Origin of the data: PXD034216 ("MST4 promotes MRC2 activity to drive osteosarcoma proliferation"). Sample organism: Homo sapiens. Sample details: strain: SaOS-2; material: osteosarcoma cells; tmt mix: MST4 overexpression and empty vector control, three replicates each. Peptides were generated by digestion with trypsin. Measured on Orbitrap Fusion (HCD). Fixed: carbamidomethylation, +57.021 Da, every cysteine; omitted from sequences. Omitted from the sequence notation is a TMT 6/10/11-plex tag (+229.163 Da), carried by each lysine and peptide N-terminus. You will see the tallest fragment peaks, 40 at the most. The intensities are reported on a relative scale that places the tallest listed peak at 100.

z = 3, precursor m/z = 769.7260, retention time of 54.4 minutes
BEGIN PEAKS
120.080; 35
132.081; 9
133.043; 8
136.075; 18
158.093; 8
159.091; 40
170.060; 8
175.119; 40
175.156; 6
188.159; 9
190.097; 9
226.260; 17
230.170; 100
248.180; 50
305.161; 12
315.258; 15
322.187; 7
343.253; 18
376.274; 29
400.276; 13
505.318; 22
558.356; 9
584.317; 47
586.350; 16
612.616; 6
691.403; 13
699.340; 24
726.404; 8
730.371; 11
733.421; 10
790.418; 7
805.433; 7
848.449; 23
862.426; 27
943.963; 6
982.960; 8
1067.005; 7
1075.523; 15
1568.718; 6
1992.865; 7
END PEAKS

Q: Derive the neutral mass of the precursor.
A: Mass (neutral) 2306.156 Da, computed as (m/z − 1.00728) × 3.

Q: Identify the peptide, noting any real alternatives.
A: LGWFDCQKDDYVFR
Confidence: firm

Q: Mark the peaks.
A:
175.12: y1
322.19: y2
584.32: y4
699.34: y5
982.96: y13++
343.25: b1
400.28: b2
586.35: b3
733.42: b4
848.45: b5
862.43: b10++
943.96: b11++
158.09: y1-NH3
305.16: y2-NH3
315.26: a1
558.36: a3
120.08: F immonium
133.04: C(cam) immonium
136.08: Y immonium
159.09: W immonium
230.17: cleaved tag